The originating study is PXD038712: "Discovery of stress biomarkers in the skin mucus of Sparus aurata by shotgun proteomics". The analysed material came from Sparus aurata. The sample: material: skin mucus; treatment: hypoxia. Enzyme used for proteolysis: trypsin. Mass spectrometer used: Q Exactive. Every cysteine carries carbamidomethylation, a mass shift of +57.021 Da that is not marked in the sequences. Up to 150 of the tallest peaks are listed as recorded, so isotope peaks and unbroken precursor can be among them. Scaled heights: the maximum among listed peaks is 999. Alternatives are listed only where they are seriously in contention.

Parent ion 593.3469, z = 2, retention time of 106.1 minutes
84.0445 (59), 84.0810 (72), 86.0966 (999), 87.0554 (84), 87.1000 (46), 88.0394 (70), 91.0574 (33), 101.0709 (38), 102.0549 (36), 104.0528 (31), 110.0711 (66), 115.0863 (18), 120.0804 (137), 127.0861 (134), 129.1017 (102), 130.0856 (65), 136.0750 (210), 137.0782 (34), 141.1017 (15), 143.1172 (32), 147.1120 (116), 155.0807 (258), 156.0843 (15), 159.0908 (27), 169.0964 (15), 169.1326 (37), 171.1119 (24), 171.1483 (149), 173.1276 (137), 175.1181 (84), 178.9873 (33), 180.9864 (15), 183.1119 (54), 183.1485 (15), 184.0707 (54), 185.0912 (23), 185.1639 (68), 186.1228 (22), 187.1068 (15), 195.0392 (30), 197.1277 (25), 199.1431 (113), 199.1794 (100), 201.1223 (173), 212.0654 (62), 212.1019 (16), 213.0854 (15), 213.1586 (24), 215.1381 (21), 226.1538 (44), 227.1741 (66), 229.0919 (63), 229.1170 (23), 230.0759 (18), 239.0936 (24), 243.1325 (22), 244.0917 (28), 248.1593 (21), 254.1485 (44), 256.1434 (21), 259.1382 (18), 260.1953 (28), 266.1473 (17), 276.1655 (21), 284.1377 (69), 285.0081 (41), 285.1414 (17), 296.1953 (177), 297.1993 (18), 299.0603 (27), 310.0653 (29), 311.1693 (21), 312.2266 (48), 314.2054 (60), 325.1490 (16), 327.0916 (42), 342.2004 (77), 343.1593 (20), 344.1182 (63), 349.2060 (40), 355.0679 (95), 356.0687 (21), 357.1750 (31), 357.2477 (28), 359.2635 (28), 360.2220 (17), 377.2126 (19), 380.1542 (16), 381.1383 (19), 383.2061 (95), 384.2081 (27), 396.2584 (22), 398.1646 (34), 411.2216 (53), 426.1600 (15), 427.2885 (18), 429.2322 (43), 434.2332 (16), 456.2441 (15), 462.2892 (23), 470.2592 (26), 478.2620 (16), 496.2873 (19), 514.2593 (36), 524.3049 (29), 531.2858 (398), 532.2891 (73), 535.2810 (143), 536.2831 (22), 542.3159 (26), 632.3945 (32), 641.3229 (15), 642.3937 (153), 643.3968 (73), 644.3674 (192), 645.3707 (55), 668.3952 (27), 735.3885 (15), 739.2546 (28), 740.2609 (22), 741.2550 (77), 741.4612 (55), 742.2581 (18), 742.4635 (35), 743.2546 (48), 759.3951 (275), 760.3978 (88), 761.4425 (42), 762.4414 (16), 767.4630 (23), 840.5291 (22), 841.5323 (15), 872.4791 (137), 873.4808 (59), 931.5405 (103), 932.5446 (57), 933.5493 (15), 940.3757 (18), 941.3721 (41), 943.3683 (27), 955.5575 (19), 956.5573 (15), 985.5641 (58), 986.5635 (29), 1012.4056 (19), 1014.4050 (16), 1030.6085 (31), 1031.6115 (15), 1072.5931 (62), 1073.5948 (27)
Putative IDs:
1. ISLLDIPSATR (99%)
PTMs: none | Molecular formula: C52H92N14O17 | Theoretical neutral mass: 1184.6765 Da | Explained intensity: 41% | From protein: Globoside alpha-1,3-N-acetylgalactosaminyltransferase 1-like (LOC115580400, A0A671YBV5) | Position in protein: 189-199 | Measured neutral mass: 1184.679 Da | Order not fixed by the main ion series: S8-A9
Labelled peaks: 86.0966 immonium L/I; 531.2858 y5; 759.3951 y7; 644.3674 y6; 296.1953 b3-H2O; 201.1223 b2; 173.1276 a2; 872.4791 y8; 760.3978 y7 iso1; 175.1181 y1; 342.2004 internal-LLD; 532.2891 y5 iso1; 88.0394 immonium D; 1072.5931 y10; 314.2054 b3; 873.4808 y8 iso1; 985.5641 y9; 645.3707 y6 iso1; 183.1119 b2-H2O; 87.1000 immonium L/I iso1; 429.2322 internal-SLLD; 514.2593 y5-NH3; 357.1750 internal-PSAT; 986.5635 y9 iso1; 524.3049 b5-H2O; 1073.5948 y10 iso1; 542.3159 b5; 276.1655 y2; 259.1382 y2-NH3; 427.2885 b4; 297.1993 b3-H2O iso1; 266.1473 y5++; 434.2332 y4